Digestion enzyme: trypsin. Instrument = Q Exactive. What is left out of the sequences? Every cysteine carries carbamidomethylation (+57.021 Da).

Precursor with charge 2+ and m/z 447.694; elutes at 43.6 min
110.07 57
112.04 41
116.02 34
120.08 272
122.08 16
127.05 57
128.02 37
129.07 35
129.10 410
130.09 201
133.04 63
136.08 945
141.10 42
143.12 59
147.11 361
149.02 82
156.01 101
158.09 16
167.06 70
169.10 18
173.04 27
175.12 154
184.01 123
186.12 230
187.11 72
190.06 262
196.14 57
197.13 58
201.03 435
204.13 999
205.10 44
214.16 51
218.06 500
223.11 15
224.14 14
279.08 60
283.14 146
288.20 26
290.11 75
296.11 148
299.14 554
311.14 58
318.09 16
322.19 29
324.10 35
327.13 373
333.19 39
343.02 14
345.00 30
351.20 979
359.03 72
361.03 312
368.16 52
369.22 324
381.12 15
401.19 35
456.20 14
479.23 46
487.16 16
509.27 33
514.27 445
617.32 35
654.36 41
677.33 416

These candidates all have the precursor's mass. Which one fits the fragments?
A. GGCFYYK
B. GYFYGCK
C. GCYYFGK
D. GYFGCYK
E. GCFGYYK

Best fit: C
Matches among the b and y ions: 1 for A, 2 for B, 7 for C, 2 for D and 3 for E.

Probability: 99%
Identified fragments:
mz,ion
120.08,imm F
129.10,y1-H2O
130.09,y1-NH3
133.04,imm C(cam)
136.08,imm Y
147.11,y1
186.12,y2-H2O
187.11,y2-NH3
190.06,a2
204.13,y2
205.10,internal-FG
218.06,b2
283.14,internal-YF-CO
296.11,internal-CY-CO
299.14,internal-YY-CO
311.14,internal-YF
324.10,internal-CY
327.13,internal-YY
333.19,y3-H2O
351.20,y3
368.16,internal-YFG
381.12,b3
487.16,internal-CYY
514.27,y4
677.33,y5